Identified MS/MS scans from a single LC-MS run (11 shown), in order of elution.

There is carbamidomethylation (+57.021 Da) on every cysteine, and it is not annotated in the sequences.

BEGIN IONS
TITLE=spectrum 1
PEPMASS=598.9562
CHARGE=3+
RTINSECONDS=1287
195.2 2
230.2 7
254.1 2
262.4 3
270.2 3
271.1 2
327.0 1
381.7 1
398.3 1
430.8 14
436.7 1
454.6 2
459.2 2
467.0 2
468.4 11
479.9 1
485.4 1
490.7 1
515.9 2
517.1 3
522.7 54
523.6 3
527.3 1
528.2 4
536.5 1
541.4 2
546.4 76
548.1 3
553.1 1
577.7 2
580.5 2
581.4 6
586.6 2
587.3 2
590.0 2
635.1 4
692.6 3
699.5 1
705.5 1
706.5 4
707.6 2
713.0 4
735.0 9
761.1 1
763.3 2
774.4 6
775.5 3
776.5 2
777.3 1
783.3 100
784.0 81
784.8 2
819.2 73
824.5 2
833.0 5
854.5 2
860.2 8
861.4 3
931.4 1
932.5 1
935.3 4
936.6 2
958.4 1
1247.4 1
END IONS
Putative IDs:
1. SAAPAETHVAPSEDSTPK 99%
Bonds covered: 5 of 17 | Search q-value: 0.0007 | Protein: dihydrolipoyllysine-residue succinyltransferase (Os04g0394200, A3ATC6) | Neutral mass: 1793.847 Da
Interpreted peaks: [(230.2, "b3"), (430.8, "y8(2+)"), (468.4, "b10(2+)"), (522.7, "y15(3+)"), (546.4, "y16(3+)"), (735.0, "y14(2+)"), (774.4, "y15-18(2+)"), (783.3, "y15(2+)"), (819.2, "y16(2+)"), (854.5, "y17(2+)"), (860.2, "y8"), (861.4, "y8 isotope"), (935.3, "b10")]

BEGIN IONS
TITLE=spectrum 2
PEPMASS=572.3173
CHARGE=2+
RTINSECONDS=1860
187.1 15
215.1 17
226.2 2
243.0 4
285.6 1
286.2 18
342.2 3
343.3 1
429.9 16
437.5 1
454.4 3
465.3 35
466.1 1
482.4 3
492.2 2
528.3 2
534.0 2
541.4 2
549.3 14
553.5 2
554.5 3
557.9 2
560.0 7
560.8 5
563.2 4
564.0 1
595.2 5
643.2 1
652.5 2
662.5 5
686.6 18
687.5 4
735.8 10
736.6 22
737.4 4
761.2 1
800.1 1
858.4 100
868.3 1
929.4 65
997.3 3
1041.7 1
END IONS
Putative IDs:
1. TLAPVLGSEEK 99%
Bonds covered: 6 of 10 | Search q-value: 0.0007 | Protein: Os05g0432700 protein (Os05g0432700, A0A0P0WMW0) | Neutral mass: 1142.620 Da
Interpreted peaks: [(187.1, "a2"), (215.1, "b2"), (286.2, "b3"), (429.9, "y8(2+)"), (454.4, "a5"), (465.3, "y9(2+)"), (482.4, "b5"), (492.2, "y4"), (549.3, "y5"), (563.2, "parent-18(2+)"), (595.2, "b6"), (662.5, "y6"), (858.4, "y8"), (929.4, "y9"), (997.3, "b10")]

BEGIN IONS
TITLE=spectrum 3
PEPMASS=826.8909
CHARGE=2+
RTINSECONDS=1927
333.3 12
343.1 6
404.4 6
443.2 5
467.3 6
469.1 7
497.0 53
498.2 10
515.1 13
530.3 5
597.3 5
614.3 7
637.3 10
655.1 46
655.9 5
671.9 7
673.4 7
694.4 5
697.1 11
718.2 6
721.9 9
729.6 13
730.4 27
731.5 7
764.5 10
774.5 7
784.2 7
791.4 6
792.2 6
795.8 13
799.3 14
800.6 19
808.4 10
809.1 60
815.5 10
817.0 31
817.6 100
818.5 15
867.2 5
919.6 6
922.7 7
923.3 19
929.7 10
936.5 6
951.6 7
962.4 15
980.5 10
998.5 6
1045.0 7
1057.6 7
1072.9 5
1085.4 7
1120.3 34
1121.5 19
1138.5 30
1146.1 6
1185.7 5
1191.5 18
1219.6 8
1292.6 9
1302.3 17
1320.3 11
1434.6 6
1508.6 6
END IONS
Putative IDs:
1. (+42.01)-SAAATAGTYSPASAAGEK 90%
Bonds covered: 7 of 17 | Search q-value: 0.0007 | Protein: Exoribonuclease (OSJNBa0032G11.15, A3APN4) | Neutral mass: 1651.767 Da
Interpreted peaks: [(333.3, "y3"), (343.1, "b4"), (404.4, "y4"), (497.0, "b6-18"), (515.1, "b6"), (655.1, "b8-18"), (673.4, "b8"), (730.4, "y8"), (731.5, "y8 isotope"), (799.3, "y9-18"), (817.0, "y9"), (817.6, "parent-18(2+)"), (923.3, "b10"), (962.4, "y10-18"), (980.5, "y10"), (1138.5, "y12"), (1191.5, "y13-18"), (1292.6, "y14-18 or a15"), (1302.3, "b15-18"), (1320.3, "b15"), (1434.6, "y16-18")]

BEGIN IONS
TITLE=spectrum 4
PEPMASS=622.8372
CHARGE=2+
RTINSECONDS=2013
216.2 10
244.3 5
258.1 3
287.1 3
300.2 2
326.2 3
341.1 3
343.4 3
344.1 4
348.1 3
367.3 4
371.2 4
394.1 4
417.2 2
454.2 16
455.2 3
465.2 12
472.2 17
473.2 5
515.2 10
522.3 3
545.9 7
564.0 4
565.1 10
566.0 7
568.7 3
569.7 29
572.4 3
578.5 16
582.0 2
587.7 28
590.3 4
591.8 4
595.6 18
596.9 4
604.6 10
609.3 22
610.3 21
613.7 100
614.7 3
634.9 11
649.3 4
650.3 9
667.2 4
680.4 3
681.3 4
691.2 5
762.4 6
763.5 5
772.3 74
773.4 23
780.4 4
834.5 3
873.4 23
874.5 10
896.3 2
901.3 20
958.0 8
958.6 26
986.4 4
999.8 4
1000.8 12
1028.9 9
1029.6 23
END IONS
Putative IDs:
1. NTAGPLIIACSK 99%
Bonds covered: 6 of 11 | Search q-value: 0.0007 | Protein: Succinate--CoA ligase [ADP-forming] subunit beta, mitochondrial (Os02g0621700, Q6K9N6) | Neutral mass: 1243.660 Da
Interpreted peaks: [(216.2, "b2"), (287.1, "b3"), (326.2, "b4-18"), (344.1, "b4"), (394.1, "y3"), (465.2, "y4"), (515.2, "y10(2+)"), (578.5, "y5"), (613.7, "parent-18(2+)"), (649.3, "b7-18"), (650.3, "b7-17"), (762.4, "b8-18"), (780.4, "b8"), (834.5, "b9-17"), (901.3, "y8"), (958.6, "y9"), (1029.6, "y10")]

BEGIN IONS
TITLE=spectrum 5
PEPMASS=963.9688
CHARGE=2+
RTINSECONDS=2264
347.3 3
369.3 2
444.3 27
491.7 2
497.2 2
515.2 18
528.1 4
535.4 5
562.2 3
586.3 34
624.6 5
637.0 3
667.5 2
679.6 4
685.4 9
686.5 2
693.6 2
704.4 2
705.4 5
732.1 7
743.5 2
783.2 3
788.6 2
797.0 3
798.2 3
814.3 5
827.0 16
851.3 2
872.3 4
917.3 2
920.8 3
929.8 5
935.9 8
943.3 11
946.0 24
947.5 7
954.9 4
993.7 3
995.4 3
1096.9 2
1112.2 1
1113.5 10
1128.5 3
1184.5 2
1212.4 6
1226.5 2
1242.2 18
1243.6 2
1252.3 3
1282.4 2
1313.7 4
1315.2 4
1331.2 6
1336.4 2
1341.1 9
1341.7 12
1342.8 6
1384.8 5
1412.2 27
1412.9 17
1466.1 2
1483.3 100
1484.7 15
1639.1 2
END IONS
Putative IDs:
1. AAAEAEAEAEGEIVAAPAEK 99%
Bonds covered: 9 of 19 | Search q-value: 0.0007 | Neutral mass: 1925.923 Da
Interpreted peaks: [(347.3, "y3"), (444.3, "y4"), (497.2, "y5-18"), (515.2, "y5"), (586.3, "y6"), (685.4, "y7"), (686.5, "y7 isotope"), (814.3, "b9"), (943.3, "b10"), (954.9, "parent-18(2+)"), (1113.5, "y11"), (1184.5, "y12"), (1313.7, "y13"), (1341.7, "b14"), (1342.8, "b14 isotope"), (1483.3, "b16")]

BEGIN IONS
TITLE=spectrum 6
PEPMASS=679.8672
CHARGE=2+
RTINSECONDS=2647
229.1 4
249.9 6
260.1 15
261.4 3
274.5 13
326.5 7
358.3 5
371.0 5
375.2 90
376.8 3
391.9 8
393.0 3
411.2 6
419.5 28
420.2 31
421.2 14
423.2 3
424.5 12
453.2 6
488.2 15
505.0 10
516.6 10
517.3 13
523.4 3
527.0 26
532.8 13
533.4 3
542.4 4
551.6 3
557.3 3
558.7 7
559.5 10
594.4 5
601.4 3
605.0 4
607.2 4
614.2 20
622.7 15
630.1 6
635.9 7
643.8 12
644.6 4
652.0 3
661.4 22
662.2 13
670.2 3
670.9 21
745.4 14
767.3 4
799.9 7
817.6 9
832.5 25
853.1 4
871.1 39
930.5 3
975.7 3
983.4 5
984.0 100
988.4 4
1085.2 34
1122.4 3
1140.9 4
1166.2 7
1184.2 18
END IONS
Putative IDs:
1. (+42.01)-SVAAGVSDAAITVR 99%
Bonds covered: 9 of 13 | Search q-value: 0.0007 | Protein: MFAP1 protein (Os02g0280100, Q0E221) | Neutral mass: 1357.720 Da
Interpreted peaks: [(229.1, "b2"), (358.3, "y3-17"), (371.0, "b4"), (375.2, "y3"), (488.2, "y4"), (527.0, "b6"), (542.4, "y5-17"), (559.5, "y5"), (614.2, "b7"), (630.1, "y6"), (670.9, "parent-18(2+)"), (745.4, "y7"), (832.5, "y8"), (871.1, "b10"), (988.4, "y10"), (1085.2, "b12")]

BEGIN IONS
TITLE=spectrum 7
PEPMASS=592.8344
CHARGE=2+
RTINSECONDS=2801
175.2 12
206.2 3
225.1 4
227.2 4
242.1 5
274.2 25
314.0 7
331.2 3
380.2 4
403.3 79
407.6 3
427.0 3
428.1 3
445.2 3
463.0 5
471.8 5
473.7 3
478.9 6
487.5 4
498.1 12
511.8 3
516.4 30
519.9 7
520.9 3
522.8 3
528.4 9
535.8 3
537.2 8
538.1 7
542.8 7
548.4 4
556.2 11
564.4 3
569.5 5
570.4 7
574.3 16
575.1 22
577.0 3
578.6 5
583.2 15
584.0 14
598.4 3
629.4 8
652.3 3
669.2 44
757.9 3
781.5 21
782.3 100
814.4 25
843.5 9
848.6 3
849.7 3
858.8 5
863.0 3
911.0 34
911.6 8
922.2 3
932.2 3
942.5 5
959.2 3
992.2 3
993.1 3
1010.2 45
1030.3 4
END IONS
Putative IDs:
1. (+42.01)-SIQGQILEVR 99%
Bonds covered: 7 of 9 | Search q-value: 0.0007 | Neutral mass: 1183.654 Da
Interpreted peaks: [(175.2, "y1"), (225.1, "b2-18"), (274.2, "y2"), (403.3, "y3"), (516.4, "y4"), (528.4, "y9(2+) or a5"), (556.2, "b5"), (629.4, "y5"), (652.3, "b6-17"), (669.2, "b6"), (782.3, "b7"), (814.4, "y7"), (911.6, "b8"), (942.5, "y8")]

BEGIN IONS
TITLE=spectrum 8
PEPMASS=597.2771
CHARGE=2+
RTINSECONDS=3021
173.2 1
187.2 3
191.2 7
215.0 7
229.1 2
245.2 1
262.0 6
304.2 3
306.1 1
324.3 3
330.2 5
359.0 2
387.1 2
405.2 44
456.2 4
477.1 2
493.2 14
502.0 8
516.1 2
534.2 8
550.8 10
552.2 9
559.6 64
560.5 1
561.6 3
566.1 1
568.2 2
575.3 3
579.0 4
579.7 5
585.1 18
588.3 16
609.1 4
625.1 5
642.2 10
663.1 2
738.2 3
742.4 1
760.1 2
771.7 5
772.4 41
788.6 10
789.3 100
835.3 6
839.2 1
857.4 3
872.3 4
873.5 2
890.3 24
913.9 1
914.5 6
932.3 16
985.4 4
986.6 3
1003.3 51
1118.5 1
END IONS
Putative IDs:
1. FNPPEGFTLDG 99%
Bonds covered: 9 of 10 | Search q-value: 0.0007 | Protein: Probable L-ascorbate peroxidase 7, chloroplastic (APX7, Q7XJ02) | Neutral mass: 1192.540 Da
Interpreted peaks: [(191.2, "y2"), (262.0, "b2"), (304.2, "y3"), (359.0, "b3"), (387.1, "y4-18"), (405.2, "y4"), (456.2, "b4"), (534.2, "y5-18"), (552.2, "y5"), (568.2, "b5-17"), (585.1, "b5"), (588.3, "parent-18(2+)"), (609.1, "y6"), (625.1, "b6-17"), (642.2, "b6"), (738.2, "y7"), (772.4, "b7-17"), (789.3, "b7"), (835.3, "y8"), (872.3, "b8-18"), (873.5, "b8-18 isotope"), (890.3, "b8"), (914.5, "y9-18"), (932.3, "y9"), (985.4, "b9-18"), (986.6, "b9-18 isotope"), (1003.3, "b9"), (1118.5, "b10")]

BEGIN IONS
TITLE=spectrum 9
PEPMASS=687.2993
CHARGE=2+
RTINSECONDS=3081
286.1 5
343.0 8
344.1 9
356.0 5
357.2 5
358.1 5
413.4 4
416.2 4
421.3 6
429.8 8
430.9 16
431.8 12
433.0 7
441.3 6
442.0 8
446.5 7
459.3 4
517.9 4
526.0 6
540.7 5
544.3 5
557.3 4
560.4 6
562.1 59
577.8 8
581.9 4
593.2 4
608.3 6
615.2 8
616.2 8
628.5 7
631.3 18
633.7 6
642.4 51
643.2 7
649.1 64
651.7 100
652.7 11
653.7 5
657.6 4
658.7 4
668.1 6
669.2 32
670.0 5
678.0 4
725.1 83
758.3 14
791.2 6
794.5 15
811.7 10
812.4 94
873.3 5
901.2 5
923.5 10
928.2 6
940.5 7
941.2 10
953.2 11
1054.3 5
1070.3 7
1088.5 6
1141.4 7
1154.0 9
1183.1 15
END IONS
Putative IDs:
1. DVAFEYPMTETA 99%
Bonds covered: 6 of 11 | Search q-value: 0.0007 | Neutral mass: 1372.584 Da
Interpreted peaks: [(286.1, "b3"), (562.1, "b5"), (649.1, "y6"), (725.1, "b6"), (812.4, "y7"), (941.2, "y8"), (953.2, "b8"), (1054.3, "b9"), (1070.3, "y9-18"), (1141.4, "y10-18")]

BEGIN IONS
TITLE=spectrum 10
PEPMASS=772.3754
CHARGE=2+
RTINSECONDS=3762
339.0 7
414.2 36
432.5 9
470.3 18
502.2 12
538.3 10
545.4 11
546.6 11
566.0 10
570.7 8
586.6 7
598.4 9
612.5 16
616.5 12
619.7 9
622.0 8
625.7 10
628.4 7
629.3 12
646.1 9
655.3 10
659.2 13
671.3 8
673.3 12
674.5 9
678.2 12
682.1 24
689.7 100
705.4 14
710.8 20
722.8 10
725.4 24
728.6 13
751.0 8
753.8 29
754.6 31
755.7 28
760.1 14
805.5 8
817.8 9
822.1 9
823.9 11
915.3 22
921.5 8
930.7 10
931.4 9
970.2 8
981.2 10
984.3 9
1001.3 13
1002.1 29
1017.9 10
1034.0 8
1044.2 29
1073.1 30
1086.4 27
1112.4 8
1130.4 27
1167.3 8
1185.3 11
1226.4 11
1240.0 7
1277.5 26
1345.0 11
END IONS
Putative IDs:
1. VVCVSQELSQFTF 99%
Bonds covered: 5 of 12 | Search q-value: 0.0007 | Neutral mass: 1542.736 Da
Interpreted peaks: [(414.2, "y3"), (655.3, "b6-18"), (673.3, "b6"), (915.3, "b8"), (984.3, "b9-18"), (1086.4, "y9"), (1112.4, "b10-18"), (1130.4, "b10"), (1277.5, "b11")]

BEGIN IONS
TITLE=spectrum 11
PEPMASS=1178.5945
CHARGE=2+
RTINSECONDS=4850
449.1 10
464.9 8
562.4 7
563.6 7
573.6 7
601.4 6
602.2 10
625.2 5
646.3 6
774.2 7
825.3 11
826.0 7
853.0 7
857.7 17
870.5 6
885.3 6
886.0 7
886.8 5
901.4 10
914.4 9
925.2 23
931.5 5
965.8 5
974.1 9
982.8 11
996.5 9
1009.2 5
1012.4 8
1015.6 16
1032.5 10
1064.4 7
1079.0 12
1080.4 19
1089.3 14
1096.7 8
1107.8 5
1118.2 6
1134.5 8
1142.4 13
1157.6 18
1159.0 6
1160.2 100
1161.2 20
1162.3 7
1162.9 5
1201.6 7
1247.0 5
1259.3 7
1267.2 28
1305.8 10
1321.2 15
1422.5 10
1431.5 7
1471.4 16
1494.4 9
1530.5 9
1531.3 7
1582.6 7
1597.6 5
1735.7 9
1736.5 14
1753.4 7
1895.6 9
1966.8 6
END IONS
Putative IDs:
1. (+42.01)-MEPAAAAAAVTAAVDLSTAAADLGR 90%
Bonds covered: 5 of 24 | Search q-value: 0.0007 | Protein: Os02g0168900 protein (Os02g0168900, Q0E3K6) | Neutral mass: 2355.174 Da
Interpreted peaks: [(602.2, "y6"), (774.2, "y8"), (925.2, "b10"), (1089.3, "y11"), (1259.3, "y13"), (1431.5, "y15"), (1582.6, "b17")]

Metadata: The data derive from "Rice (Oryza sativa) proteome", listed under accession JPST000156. The sample under study is from Oryza sativa. The sample: material: undifferentiated cultured cells; extract: tryptic digest; fraction: SCX flow-through. Protease: trypsin. The instrument was LTQ Orbitrap, and the fragmentation method was CID. Low-resolution MS/MS; allow 0.5 m/z on fragment masses.